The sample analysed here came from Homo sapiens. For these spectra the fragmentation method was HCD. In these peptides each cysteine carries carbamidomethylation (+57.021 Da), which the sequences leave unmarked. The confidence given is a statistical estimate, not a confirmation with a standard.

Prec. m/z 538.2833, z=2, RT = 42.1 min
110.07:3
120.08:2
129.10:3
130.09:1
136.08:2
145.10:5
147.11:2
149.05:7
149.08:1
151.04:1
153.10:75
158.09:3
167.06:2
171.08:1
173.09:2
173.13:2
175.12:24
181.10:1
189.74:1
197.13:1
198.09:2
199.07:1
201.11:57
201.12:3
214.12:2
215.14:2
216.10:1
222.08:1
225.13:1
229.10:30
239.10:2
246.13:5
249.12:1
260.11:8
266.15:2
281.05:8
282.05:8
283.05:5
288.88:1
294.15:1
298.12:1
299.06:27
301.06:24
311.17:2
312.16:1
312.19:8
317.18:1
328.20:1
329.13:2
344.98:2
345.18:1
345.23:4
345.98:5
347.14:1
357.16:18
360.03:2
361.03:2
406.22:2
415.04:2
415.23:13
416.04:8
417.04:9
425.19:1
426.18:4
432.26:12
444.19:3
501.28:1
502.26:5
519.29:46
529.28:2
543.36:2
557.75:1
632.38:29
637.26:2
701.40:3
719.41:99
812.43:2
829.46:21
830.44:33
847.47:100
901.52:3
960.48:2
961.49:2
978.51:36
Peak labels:
ion	m/z
y_1 +R	175.12
y_3 +GI	345.23
y_4 +S	432.26
y_5 +S	519.29
y_6 +I	632.38
y_7 +S	719.41
y_8 +Q	847.47
y_9 +M	978.51
b_2 +PM	229.10
b_3 +Q	357.16
b_4 +S	444.19
y_1-NH3	158.09
y_3-NH3	328.20
y_4-NH3	415.23
y_5-H2O	501.28
y_5-NH3	502.26
y_7-H2O	701.40
y_8-H2O	829.46
y_8-NH3	830.44
y_9-NH3	961.49
b_4-H2O	426.18
a_2	201.11
p-H2O(2+)	529.28
SI-CO internal	173.13
QS-H2O internal	198.09
SI internal	201.12
QS internal	216.10
MQ internal	260.11
MQS-H2O internal	329.13
ISSG internal	345.18
MQS internal	347.14
Potential peptides:
1) PMQSISSGIR, high, 99%
Formula: C44H78N14O15S
Share of listed intensity explained: 69%
Backbone bonds with an ion: 8 of 9
Protein: Transmembrane protein 184A (TMEM184A, Q6ZMB5)
Protein positions: 342-351
Measured neutral mass: 1074.552 Da
Order not fixed by the main ion series: G8-I9